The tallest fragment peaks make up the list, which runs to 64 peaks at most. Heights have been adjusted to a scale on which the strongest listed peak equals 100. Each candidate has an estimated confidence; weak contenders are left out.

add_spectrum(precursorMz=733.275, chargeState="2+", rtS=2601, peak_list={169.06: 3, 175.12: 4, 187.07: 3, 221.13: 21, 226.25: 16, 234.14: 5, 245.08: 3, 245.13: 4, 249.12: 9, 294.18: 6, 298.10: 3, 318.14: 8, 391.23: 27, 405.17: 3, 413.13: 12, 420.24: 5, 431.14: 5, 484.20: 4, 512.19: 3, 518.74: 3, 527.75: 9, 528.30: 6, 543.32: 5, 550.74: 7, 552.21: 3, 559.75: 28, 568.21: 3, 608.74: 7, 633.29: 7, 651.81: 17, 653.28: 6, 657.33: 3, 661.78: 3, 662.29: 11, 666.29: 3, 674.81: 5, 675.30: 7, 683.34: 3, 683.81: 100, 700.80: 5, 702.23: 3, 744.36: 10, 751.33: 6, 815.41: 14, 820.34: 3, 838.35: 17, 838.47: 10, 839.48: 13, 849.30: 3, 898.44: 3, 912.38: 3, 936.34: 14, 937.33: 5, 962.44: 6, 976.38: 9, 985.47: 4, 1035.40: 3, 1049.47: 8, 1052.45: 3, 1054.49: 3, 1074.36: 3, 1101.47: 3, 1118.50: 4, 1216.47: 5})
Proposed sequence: EGEDVSFS(ph)DADSK - highly likely, 90%; EGEDVSFSDADS(ph)K - less likely, 10%
The site of the modification is ambiguous.
Modifications: phosphorylation on S8 | Intensity explained: 15% | Bond coverage: 6 of 12 | Order not shown by the fragments: E1-G2, E3-D4, S8-D11, S12-K13
Peaks accounted for (best match): 234.14 is y2 | 702.23 is y6 | 849.30 is y7 | 936.34 is y8 | 1035.40 is y9 | 187.07 is b2 | 431.14 is b4 | 751.33 is y7-H3PO4 | 838.35 is y8-H3PO4 | 1052.45 is y10-H3PO4 | 169.06 is b2-H2O | 298.10 is b3-H2O | 413.13 is b4-H2O | 512.19 is b5-H2O

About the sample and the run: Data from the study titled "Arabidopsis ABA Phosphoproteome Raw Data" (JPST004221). The sample material stems from Arabidopsis thaliana. The sample: strain: Col-0; genotype: wild type; material: shoot; treatment: abscisic acid (ABA); dose: 50 µM; time: 90 min; extract: phosphopeptide enrichment (HAMMOC). enzyme=trypsin. Acquisition details: instrument Q Exactive, fragmentation HCD.